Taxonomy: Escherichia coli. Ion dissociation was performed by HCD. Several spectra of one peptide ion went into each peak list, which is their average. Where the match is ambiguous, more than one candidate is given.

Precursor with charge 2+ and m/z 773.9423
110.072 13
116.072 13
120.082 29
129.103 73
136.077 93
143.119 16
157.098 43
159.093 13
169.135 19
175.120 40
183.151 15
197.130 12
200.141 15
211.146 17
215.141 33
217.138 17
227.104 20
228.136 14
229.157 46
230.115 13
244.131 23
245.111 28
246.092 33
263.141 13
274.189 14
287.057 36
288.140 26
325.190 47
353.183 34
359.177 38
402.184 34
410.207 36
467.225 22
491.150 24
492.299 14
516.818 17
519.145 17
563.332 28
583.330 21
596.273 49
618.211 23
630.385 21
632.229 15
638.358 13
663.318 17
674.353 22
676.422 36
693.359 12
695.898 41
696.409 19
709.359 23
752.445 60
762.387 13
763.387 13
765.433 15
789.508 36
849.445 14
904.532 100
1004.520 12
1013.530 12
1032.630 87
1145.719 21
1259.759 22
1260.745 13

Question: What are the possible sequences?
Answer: [+43.0058]-IMNLKDIIAAFVR (prob. 99%)

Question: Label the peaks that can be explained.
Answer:
904.532: y8
1032.630: y9
129.103: a1
157.098: b1
695.898: y12²⁺
175.120: y1
359.177: int MNL
676.422: y6
789.508: y7
402.184: b3
120.082: Imm-F
563.332: y5
288.140: b2
1259.759: y11
630.385: y11²⁺
1145.719: y10
696.409: y12²⁺ 13C
516.818: y9²⁺
765.433: precursor-NH3²⁺
274.189: y2
492.299: y4
1260.745: y11 13C